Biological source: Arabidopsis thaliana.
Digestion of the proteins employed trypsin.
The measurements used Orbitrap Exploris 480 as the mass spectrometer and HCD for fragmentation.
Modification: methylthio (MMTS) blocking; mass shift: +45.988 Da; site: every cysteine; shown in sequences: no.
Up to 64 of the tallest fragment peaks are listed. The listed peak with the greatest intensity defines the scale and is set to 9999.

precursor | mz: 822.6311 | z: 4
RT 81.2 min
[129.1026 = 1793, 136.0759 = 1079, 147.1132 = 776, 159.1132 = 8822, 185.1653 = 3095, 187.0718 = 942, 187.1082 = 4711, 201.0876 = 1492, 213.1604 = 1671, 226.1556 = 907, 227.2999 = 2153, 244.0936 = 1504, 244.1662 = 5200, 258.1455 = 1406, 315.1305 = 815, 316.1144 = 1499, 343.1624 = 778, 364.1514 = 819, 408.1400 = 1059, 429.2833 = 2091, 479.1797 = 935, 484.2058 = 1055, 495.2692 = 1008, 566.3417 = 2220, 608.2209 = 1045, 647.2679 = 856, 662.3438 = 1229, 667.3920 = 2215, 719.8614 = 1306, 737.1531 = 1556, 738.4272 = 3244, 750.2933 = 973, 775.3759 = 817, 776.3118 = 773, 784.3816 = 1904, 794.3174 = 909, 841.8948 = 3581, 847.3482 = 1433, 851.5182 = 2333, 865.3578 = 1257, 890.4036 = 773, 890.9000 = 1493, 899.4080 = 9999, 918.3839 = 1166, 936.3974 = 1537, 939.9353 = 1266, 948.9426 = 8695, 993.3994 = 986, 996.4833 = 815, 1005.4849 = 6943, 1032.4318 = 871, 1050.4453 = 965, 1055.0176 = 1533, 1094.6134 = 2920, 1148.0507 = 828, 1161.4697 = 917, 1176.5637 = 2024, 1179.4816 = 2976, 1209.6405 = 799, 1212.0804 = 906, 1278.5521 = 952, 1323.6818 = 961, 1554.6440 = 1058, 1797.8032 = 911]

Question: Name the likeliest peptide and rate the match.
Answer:
* SVAEDYEAAGGEVLVDDEDNDGWLATHGKPK (prob. 99%)

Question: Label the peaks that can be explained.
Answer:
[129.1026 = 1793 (y1-H2O), 136.0759 = 1079 (immonium Y), 147.1132 = 776 (y1), 159.1132 = 8822 (a2), 185.1653 = 3095 (VL-CO internal), 187.0718 = 942 (GE internal), 187.1082 = 4711 (b2), 201.0876 = 1492 (AE internal), 213.1604 = 1671 (VL internal), 226.1556 = 907 (y2-H2O), 227.2999 = 2153 (none), 244.0936 = 1504 (GGE internal), 244.1662 = 5200 (y2), 258.1455 = 1406 (b3), 315.1305 = 815 (AGGE internal), 316.1144 = 1499 (AED internal), 343.1624 = 778 (GGEV internal), 364.1514 = 819 (YEA internal), 408.1400 = 1059 (EDY internal), 429.2833 = 2091 (y4), 479.1797 = 935 (AEDY internal), 484.2058 = 1055 (b5-H2O), 495.2692 = 1008 (none), 566.3417 = 2220 (y5), 608.2209 = 1045 (none), 647.2679 = 856 (b6-H2O), 662.3438 = 1229 (y12^2), 667.3920 = 2215 (y6), 719.8614 = 1306 (y13^2), 737.1531 = 1556 (none), 738.4272 = 3244 (y7), 750.2933 = 973 (none), 775.3759 = 817 (y14-H2O^2), 776.3118 = 773 (b7-H2O), 784.3816 = 1904 (y14^2), 794.3174 = 909 (b7), 841.8948 = 3581 (y15^2), 847.3482 = 1433 (b8-H2O), 851.5182 = 2333 (y8), 865.3578 = 1257 (b8), 890.4036 = 773 (y16-H2O^2), 890.9000 = 1493 (y16-NH3^2), 899.4080 = 9999 (y16^2), 918.3839 = 1166 (b9-H2O), 936.3974 = 1537 (b9), 939.9353 = 1266 (y17-H2O^2), 948.9426 = 8695 (y17^2), 993.3994 = 986 (none), 996.4833 = 815 (y18-H2O^2), 1005.4849 = 6943 (y18^2), 1032.4318 = 871 (b11-H2O), 1050.4453 = 965 (b11), 1055.0176 = 1533 (y19^2), 1094.6134 = 2920 (y10), 1148.0507 = 828 (y21^2), 1161.4697 = 917 (b12-H2O), 1176.5637 = 2024 (y22^2), 1179.4816 = 2976 (b12), 1209.6405 = 799 (y11), 1212.0804 = 906 (y23^2), 1278.5521 = 952 (b13), 1323.6818 = 961 (y12), 1554.6440 = 1058 (none), 1797.8032 = 911 (y16)]